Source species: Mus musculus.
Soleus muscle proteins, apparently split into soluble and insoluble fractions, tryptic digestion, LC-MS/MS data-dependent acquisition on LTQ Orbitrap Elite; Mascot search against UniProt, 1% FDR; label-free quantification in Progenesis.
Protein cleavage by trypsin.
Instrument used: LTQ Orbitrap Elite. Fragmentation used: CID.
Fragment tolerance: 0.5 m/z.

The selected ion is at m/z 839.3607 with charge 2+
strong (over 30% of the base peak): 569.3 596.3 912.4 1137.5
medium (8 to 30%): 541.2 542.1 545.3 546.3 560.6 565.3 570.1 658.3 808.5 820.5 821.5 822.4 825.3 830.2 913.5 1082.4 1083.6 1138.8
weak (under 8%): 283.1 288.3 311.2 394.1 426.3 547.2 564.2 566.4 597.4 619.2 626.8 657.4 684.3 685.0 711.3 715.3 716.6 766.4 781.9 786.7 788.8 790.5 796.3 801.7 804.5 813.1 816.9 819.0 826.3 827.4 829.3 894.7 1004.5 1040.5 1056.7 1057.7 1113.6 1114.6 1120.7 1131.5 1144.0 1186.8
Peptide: FYDDPKSNDGNSYR
Probability correct: 0.99
Competing matches: none found
Error: +0.1 ppm
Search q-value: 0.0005
Protein: NADH dehydrogenase [ubiquinone] 1 alpha subcomplex subunit 10, mitochondrial (Ndufa10, Q99LC3)
Residues: 117-130
Organism: Mus musculus
Neutral mass: 1676.707 Da
Identified fragments:
283.1  a2
311.2  b2
426.3  b3
541.2  b4
542.1  b4+i
569.3  y10^2
596.3  y5
597.4  y5+i
626.8  y11^2
684.3  y12^2
711.3  y6
766.4  b6
825.3  y7
826.3  y7+i
830.2  p-H2O^2
912.4  y8
913.5  y8+i
1040.5  y9
1082.4  b9
1083.6  b9+i
1137.5  y10